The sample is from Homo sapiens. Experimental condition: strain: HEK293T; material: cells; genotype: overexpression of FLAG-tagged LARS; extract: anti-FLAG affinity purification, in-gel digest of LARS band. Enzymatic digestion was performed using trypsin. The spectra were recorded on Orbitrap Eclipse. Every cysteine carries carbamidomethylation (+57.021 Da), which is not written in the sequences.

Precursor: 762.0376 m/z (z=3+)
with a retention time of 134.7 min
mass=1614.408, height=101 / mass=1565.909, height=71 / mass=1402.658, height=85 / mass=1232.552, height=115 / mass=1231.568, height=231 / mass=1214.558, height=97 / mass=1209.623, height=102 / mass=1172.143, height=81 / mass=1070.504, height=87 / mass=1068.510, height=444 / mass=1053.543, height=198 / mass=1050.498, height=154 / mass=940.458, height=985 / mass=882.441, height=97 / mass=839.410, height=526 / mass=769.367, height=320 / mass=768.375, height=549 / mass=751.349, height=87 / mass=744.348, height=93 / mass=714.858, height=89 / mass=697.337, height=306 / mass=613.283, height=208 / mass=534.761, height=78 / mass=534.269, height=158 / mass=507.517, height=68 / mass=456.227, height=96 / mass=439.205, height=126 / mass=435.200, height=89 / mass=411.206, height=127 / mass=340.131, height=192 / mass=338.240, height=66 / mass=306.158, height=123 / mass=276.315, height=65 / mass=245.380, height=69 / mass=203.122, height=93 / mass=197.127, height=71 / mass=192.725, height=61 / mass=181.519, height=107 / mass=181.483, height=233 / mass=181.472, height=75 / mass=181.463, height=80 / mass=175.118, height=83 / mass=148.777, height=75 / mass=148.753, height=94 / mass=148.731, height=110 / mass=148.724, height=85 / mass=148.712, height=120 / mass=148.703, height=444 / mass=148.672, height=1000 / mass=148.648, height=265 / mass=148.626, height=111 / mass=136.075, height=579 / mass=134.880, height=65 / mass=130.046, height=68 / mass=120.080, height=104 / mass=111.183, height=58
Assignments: 175.118: y1 | 306.158: y2 | 435.200: y3 | 534.269: y4 | 697.337: y5 | 768.375: y6 | 839.410: y7 | 940.458: y8 | 1053.543: y9 | 1402.658: y12 | 456.227: b4 | 769.367: b7 | 882.441: b8 | 1068.510: b10 | 1231.568: b11 | 411.206: y7-H2O^2 | 340.131: b3-NH3 | 439.205: b4-NH3 | 751.349: b7-H2O | 1050.498: b10-H2O | 1214.558: b11-NH3 | 613.283: int. PESLAD | 136.075: imm Y
Peptide: QPMVPESLADYITAAYVEMR (99%)
Error: -0.2 ppm | Intensity explained: 57% | Backbone bonds with an ion: 13 of 19 | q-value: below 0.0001 | Species: Homo sapiens | Precursor neutral mass: 2283.091 Da